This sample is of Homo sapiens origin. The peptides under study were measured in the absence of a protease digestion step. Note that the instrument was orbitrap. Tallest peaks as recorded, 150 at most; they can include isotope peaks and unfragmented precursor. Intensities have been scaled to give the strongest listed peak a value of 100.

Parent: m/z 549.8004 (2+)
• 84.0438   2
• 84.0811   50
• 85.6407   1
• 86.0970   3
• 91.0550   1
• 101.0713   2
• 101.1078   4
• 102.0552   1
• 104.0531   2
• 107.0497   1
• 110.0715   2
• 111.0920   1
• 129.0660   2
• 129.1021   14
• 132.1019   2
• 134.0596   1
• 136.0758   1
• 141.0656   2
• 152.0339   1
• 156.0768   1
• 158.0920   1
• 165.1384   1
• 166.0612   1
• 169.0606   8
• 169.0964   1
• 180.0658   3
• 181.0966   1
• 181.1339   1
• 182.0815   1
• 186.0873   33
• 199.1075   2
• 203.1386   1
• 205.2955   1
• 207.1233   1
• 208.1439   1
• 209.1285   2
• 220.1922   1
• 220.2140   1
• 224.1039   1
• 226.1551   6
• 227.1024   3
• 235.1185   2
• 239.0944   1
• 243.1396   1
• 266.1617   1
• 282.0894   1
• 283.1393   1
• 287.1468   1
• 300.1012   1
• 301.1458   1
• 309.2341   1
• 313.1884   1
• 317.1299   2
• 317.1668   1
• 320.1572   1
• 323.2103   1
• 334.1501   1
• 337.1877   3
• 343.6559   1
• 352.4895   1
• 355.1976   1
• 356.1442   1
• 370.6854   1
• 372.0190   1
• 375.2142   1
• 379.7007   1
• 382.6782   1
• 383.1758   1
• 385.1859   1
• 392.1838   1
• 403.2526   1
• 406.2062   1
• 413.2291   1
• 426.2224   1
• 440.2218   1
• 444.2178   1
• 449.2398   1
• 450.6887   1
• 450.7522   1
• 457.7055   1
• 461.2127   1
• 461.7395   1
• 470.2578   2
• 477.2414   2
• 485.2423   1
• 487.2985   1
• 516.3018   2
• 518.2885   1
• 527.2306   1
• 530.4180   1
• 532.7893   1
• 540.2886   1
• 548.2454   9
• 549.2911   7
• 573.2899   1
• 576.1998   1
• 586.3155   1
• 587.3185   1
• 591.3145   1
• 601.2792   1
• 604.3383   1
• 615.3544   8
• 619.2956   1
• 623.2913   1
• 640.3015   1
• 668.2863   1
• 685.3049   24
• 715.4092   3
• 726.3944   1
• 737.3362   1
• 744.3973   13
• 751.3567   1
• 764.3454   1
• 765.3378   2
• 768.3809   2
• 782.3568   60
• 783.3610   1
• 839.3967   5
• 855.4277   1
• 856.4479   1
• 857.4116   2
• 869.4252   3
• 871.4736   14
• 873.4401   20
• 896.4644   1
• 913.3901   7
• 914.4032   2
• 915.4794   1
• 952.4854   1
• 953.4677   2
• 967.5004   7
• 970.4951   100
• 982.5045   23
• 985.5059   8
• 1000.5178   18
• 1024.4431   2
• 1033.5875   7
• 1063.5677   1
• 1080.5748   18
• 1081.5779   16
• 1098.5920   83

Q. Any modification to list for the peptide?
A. None to report.

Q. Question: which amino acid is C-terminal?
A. L/I, leucine or isoleucine.

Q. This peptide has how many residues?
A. 9 amino acid residues.

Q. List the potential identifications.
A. KPEEQRQAL - firm

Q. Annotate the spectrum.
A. 84.04: imm(E-H2O), 84.08: imm(K-NH3), 86.10: imm(L/I), 101.07: imm(Q), 101.11: a1, 102.06: imm(E), 132.10: y1, 203.14: y2, 208.14: b2-H2O, 209.13: b2-NH3, 226.16: b2, 313.19: y3-H2O, 337.19: b3-H2O, 355.20: b3, 356.14: internal-PEE, 440.22: b7-NH3^2, 477.24: y8-NH3^2, 487.30: y4, 615.35: y5, 640.30: internal-PEEQR, 726.39: y6-H2O, 744.40: y6, 855.43: y7-H2O, 873.44: y7, 896.46: b7, 952.49: y8-H2O, 953.47: y8-NH3, 967.50: b8, 970.50: y8, 1098.59: prec

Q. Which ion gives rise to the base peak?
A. m/z 970.4951: y8, the last 8 residues (PEEQRQAL), charge 1+.

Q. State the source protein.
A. Plectin (PLEC, Q15149), residues 1055 to 1063.

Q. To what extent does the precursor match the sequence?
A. The calculated m/z comes out at 549.7987, for an error of +3.0 ppm.